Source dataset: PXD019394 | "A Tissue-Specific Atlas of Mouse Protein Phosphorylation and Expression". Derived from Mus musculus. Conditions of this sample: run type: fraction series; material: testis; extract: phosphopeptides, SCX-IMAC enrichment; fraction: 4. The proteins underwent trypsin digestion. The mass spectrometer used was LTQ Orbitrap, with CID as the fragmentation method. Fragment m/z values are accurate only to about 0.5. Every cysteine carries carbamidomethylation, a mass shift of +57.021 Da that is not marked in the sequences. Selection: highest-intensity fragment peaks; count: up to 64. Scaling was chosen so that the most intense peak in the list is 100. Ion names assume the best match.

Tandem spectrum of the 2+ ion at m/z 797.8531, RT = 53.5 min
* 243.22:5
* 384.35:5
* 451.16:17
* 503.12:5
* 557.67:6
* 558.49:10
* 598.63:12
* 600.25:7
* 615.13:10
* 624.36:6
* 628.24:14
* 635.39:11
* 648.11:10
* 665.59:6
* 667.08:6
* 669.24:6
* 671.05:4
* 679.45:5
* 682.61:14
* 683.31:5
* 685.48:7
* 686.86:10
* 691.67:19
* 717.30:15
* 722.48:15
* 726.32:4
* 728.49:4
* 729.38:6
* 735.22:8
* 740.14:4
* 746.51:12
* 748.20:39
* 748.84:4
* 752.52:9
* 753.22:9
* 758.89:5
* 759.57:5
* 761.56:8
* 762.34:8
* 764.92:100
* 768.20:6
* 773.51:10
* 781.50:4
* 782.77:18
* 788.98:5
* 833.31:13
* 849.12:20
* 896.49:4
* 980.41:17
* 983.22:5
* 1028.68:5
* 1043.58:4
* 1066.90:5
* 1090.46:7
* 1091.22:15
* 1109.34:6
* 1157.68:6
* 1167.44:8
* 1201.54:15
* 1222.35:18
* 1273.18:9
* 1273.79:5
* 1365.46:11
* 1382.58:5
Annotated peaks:
mz,ion
451.16,y_3
746.51,y_5
833.31,y_6
980.41,y_7
1109.34,y_8
1222.35,y_9
1382.58,y_10
691.67,y_10^2
615.13,b_5
849.12,b_7
648.11,y_5-98
735.22,y_6-98
1091.22,y_8-18
1365.46,y_10-17
788.98,precursor-18^2
Peptide call: VICLEFSS[Phospho]QEFR (95%)
Mods: phosphorylation on S8
Theoretical neutral mass: 1593.6898 Da
Backbone bonds with an ion: 7 of 11
Protein: Protein phosphatase Slingshot homolog 2 (Ssh2, Q5SW75)
Residues: 527-538
Organism: Mus musculus
Observed mass: 1593.692 Da
Residues the ladder does not order: V1-I2, S8-Q9, E10-R12